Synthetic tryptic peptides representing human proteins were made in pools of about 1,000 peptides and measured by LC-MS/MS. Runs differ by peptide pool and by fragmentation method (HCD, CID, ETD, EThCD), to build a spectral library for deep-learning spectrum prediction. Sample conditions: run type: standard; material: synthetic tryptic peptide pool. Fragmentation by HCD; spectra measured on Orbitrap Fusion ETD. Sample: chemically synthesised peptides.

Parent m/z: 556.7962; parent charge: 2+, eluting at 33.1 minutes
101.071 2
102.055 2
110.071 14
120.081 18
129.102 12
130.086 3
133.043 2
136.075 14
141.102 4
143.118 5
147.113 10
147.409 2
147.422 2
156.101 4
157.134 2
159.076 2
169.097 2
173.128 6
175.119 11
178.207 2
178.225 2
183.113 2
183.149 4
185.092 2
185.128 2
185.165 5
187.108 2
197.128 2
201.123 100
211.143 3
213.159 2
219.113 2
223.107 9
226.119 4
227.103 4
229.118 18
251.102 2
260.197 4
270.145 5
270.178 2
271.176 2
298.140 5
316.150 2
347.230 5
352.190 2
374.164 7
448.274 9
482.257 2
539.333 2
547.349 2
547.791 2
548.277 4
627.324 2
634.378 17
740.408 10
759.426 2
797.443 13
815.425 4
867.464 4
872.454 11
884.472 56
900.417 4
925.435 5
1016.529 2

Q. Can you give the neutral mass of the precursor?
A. Mass (neutral) 1111.578 Da, computed as (m/z − 1.00728) × 2.

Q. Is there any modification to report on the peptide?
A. The answer is no.

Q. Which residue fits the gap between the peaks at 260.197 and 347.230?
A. The observed gap, 87.033, agrees with the residue mass of serine (S), 87.032.

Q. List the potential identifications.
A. DISYSVTSLK
Certainty: very strong

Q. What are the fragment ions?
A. {"y1-H2O": 129.102, "y1-NH3": 130.086, "imm(Y)": 136.075, "y1": 147.113, "internal-SV-H2O": 169.097, "internal-SV": 187.108, "a2": 201.123, "internal-SY-CO": 223.107, "b2": 229.118, "internal-SY": 251.102, "y2": 260.197, "b3-H2O": 298.140, "b3": 316.150, "y3": 347.230, "y4": 448.274, "y5": 547.349, "p-H2O++": 547.791, "p-NH3++": 548.277, "y6": 634.378, "y7": 797.443, "y8": 884.472}